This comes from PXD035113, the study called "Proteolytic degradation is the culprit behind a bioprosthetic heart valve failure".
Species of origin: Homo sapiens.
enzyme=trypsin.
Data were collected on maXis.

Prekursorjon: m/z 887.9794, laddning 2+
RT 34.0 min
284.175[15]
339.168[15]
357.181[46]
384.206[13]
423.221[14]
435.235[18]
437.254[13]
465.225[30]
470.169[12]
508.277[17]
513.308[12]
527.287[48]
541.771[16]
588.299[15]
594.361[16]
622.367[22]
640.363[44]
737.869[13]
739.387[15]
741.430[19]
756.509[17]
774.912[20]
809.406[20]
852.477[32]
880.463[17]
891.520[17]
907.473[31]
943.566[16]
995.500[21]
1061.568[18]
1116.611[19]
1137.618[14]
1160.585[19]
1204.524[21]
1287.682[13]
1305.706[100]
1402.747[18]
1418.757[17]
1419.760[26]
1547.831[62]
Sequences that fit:
1) NLELGLTQGSFAFIHK - probable, 90%
Modifications: none
Explained intensity: 50%
Measured neutral mass: 1773.944 Da
Order taken from the database: N1-L2, Q8-F11, A12-I14, H15-K16
Labelled peaks:
mz,ion
284.18,y2
339.17,b3-H2O
357.18,b3
527.29,b5
622.37,b6-H2O
640.36,b6
741.43,b7
995.50,b10-H2O
1160.59,b11
1287.68,y12-H2O
1305.71,y12
1418.76,y13
1419.76,y13 isotope
1547.83,y14